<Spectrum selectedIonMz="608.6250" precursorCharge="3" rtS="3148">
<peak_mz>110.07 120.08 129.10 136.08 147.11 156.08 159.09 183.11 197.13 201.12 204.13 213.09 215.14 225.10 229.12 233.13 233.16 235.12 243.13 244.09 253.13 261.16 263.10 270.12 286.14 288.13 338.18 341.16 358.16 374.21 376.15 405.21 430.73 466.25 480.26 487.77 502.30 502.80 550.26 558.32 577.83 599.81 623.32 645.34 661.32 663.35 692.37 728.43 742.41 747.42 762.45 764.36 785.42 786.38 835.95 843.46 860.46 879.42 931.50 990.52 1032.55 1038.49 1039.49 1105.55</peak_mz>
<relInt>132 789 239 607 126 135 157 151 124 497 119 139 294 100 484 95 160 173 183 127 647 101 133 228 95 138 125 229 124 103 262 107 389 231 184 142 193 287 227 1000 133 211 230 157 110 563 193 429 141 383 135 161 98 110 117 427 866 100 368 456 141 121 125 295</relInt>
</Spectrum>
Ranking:
- HSLPDLPYDYGALEPH (very high, 99%)
PTMs: none
Chemical formula: C84H118N20O26
Calculated monoisotopic mass: 1822.8526 Da
Mass error: +0.3 ppm
Explained intensity: 22%
Cleavages seen: 8 of 15
Protein: Superoxide dismutase [Mn], mitochondrial (SOD2, P04179)
Protein positions: 26-41
Taxon: Homo sapiens
Fragment ions: 156.08 y1; 253.13 y2; 623.32 y6; 786.38 y7; 225.10 b2; 338.18 b3; 550.26 b5; 663.35 b6; 1038.49 b9; 235.12 y2-H2O; 645.34 b6-H2O; 110.07 immonium H; 136.08 immonium Y; 1039.49 b9 13C

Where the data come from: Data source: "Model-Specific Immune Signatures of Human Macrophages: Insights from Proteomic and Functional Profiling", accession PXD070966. The sample under study is from Homo sapiens. Sample conditions: material: PBMC-derived macrophages; treatment: IFN-gamma; dose: 10 ng/mL; time: 48 h; medium: RPMI-1640 with 5% human serum and M-CSF. The sample was digested using trypsin. Mass spectrometer: Orbitrap Exploris 480. Fragmentation method: HCD.